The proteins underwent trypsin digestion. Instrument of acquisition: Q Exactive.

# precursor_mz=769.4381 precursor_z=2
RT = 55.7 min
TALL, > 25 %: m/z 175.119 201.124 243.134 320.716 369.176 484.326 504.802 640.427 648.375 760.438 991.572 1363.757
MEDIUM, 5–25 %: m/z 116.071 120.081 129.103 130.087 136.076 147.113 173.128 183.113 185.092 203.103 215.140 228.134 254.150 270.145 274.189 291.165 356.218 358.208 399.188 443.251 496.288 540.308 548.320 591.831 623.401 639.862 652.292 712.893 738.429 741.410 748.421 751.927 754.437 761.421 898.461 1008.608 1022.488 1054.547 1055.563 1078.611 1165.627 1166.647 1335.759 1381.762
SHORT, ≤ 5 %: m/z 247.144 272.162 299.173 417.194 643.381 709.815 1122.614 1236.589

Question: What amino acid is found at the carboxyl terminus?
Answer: R (arginine).

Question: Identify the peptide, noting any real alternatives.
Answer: LEISSPGVDRPLVR
Conf.: 85%
Alternatives: LELSSPGVDRPLVR, probability 10%

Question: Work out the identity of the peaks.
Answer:
y12++	648.375
y1	175.119
y5	640.427
b2	243.134
y9-NH3	991.572
precursor-H2O++	760.438
y4	484.326
b13	1363.757
y9++	504.802
PGVD internal	369.176
IS internal	201.124
y11-NH3	1165.627
b10	1054.547
a2	215.140
y9-NH3++	496.288
y9	1008.608
y10++	548.320
b3	356.218
PGV internal	254.150
b9	898.461
y11++	591.831
IS-H2O internal	183.113
y10-NH3	1078.611
a13	1335.759
y13++	712.893
y6-NH3	738.429
b4	443.251
IS-CO internal	173.128
SP internal	185.092
y5-NH3	623.401
y12-NH3++	639.862
y2	274.189

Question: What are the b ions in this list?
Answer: b2, b3, b4, b9, b10 and b13.

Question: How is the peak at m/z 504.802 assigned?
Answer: Peak m/z 504.802 -> y9++: the last 9 residues (PGVDRPLVR), charge 2+.

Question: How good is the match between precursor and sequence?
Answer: With a calculated m/z of 769.4385, the error comes to -0.5 ppm.